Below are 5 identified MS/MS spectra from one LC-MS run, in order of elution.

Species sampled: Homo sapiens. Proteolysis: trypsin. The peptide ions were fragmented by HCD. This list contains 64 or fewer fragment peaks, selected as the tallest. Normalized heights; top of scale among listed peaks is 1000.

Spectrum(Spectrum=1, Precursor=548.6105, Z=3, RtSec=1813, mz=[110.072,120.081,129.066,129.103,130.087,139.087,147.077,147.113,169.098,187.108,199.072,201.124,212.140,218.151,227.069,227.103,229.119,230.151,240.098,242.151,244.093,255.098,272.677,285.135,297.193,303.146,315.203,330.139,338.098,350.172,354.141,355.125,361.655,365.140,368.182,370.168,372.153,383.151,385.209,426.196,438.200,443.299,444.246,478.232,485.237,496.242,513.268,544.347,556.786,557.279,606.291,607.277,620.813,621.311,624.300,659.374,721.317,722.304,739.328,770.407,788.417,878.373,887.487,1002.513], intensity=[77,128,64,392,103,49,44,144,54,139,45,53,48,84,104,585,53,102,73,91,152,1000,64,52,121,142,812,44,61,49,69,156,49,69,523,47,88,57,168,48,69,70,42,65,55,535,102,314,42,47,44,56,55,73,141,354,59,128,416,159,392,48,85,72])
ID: [+42.0106]-TELQQDVEDTKPAK - 99%
Species: Homo sapiens
Measured neutral mass: 1642.810 Da
Annotation: 255.098 b2-H2O, 315.203 y3, 496.242 b4-H2O, 368.182 b3-H2O, 739.328 b6-H2O, 129.103 y1-H2O, 788.417 y7, 659.374 y6, 544.347 y5, 770.407 y7-H2O, 244.093 int. QD, 147.113 y1, 624.300 b5-H2O, 297.193 y3-H2O, 130.087 y1-NH3, 230.151 int. TK, 242.151 int. LQ, 372.153 int. QQD, 887.487 y8, 218.151 y2, 621.311 y11-NH3 2+, 1002.513 y9, 443.299 y4, 272.677 y5 2+, 620.813 y11-H2O 2+, 485.237 int. LQQD, 169.098 int. PA, 229.119 int. VE, 201.124 y2-NH3, 212.140 int. TK-H2O, 557.279 y10-NH3 2+, 556.786 y10-H2O 2+, 444.246 y8 2+

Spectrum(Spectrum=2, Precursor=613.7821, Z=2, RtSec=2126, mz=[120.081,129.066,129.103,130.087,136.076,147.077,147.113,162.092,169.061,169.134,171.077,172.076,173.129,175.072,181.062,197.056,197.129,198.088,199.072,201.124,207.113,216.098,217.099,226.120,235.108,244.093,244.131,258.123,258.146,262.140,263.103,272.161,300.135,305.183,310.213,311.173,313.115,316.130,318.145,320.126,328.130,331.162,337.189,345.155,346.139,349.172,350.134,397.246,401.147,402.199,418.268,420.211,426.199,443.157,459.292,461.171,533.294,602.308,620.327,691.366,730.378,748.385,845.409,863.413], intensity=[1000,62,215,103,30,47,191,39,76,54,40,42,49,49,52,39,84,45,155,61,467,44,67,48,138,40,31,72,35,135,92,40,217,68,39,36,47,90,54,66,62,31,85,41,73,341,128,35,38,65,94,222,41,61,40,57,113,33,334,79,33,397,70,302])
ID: [+42.0106]-SSFDGASLASDK - 99%
Species: Homo sapiens
Measured neutral mass: 1225.550 Da
Annotation: 120.081 immonium F, 207.113 int. SF-CO, 748.385 y8, 349.172 y3, 620.327 y6, 863.413 y9, 420.211 y4, 129.103 y1-H2O, 147.113 y1, 199.072 b2-H2O, 235.108 int. SF, 262.140 y2, 350.134 int. SFD, 533.294 y5, 130.087 y1-NH3, 263.103 int. FD, 691.366 y7, 346.139 b3-H2O, 845.409 y9-H2O, 217.099 int. SF-H2O, 320.126 int. FDG, 402.199 y4-H2O, 129.066 int. GA, 201.124 int. SL, 461.171 b4-H2O, 173.129 int. SL-CO, 198.088 int. GAS-H2O, 216.098 int. GAS, 244.093 int. DGA, 272.161 int. ASL, 730.378 y8-H2O, 331.162 y3-H2O, 244.131 y2-H2O

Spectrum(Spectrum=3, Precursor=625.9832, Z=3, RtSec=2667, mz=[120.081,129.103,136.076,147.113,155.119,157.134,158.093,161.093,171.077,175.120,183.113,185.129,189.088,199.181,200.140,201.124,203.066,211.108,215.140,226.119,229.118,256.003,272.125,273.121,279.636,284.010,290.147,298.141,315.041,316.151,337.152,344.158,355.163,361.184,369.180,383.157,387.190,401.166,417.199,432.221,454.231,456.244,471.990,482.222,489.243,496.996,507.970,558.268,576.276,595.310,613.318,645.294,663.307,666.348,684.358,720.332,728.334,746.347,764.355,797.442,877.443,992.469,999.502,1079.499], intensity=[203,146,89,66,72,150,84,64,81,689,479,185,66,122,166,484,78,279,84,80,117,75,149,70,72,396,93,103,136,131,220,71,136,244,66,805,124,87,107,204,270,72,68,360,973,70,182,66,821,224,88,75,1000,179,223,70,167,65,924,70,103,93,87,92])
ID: EVGDVIALSDITSSGAADR - 99%
Species: Homo sapiens
Measured neutral mass: 1874.928 Da
Annotation: 663.307 y7, 489.243 y5, 764.355 y8, 576.276 y6, 383.157 b4-H2O, 175.120 y1, 201.124 a2, 482.222 b5-H2O, 211.108 b2-H2O, 361.184 y3, 595.310 b6-H2O, 684.358 b7, 432.221 y4, 185.129 int. IA, 666.348 b7-H2O, 157.134 int. IA-CO, 272.125 int. VGD, 316.151 int. LSD, 387.190 int. ALSD, 229.118 b2, 417.199 int. SDIT, 877.443 y9, 298.141 int. LSD-H2O, 992.469 y10, 290.147 y2, 1079.499 y11, 613.318 b6, 999.502 b10, 401.166 b4, 215.140 int. IT, 158.093 y1-NH3, 171.077 int. TS-H2O, 203.066 int. SD, 645.294 y7-H2O, 279.636 y6-H2O 2+, 344.158 y3-NH3, 797.442 b8, 273.121 y2-NH3, 558.268 y6-H2O, 189.088 int. TS, 746.347 y8-H2O, 161.093 int. TS-CO

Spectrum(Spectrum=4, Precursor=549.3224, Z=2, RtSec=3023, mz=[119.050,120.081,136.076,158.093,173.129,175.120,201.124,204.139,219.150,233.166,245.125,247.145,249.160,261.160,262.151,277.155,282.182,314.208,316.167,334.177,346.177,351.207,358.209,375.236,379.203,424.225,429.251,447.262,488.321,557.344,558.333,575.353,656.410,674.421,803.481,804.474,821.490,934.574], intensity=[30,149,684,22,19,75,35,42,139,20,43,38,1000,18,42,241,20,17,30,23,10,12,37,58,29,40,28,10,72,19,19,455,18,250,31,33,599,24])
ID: YIFVSLLSR - 99%
Measured neutral mass: 1096.630 Da
Annotation: 249.160 a2, 136.076 immonium Y, 821.490 y7, 575.353 y5, 674.421 y6, 277.155 b2, 120.081 immonium F, 219.150 int. FV-CO, 175.120 y1, 488.321 y4, 375.236 y3, 245.125 y2-NH3, 262.151 y2, 424.225 b3, 247.145 int. FV, 358.209 y3-NH3, 201.124 int. SL, 803.481 y7-H2O, 316.167 int. FVS-H2O, 934.574 y8, 334.177 int. FVS, 158.093 y1-NH3, 233.166 int. IF-CO, 557.344 y5-H2O, 173.129 int. SL-CO, 261.160 int. IF, 656.410 y6-H2O, 314.208 int. SLL, 447.262 int. IFVS

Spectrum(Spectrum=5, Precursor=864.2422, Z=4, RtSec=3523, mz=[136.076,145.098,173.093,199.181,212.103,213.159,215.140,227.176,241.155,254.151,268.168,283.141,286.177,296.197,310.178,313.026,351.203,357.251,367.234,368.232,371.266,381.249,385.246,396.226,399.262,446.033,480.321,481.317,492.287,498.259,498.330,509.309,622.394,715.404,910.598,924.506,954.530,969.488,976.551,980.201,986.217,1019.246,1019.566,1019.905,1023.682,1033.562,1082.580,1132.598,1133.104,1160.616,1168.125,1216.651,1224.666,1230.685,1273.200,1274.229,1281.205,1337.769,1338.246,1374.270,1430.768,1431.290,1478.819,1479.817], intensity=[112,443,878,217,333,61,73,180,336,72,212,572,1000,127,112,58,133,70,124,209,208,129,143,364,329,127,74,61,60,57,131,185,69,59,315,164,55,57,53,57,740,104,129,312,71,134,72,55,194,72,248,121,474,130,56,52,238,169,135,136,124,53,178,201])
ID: TALLVPNALIIATVTDRYIFVSLLSRDSTYK - 90%
Species: Homo sapiens
Measured neutral mass: 3452.940 Da
Annotation: 286.177 b3, 173.093 b2, 283.141 int. PNA, 1224.666 y21 2+, 145.098 a2, 396.226 int. PNAL, 212.103 int. PN, 399.262 b4, 1168.125 y20 2+, 1281.205 y22 2+, 199.181 int. LL-CO, 268.168 b3-H2O, 371.266 a4, 509.309 int. PNALI, 227.176 int. LL, 1337.769 y23 2+, 924.506 y15 2+, 385.246 int. IATV, 498.330 b5, 381.249 b4-H2O, 136.076 immonium Y, 310.178 y2, 1019.246 y27 3+, 480.321 b5-H2O, 1082.580 y9, 622.394 int. PNALII, 213.159 int. LV, 969.488 y8, 498.259 y4, 1132.598 y19 2+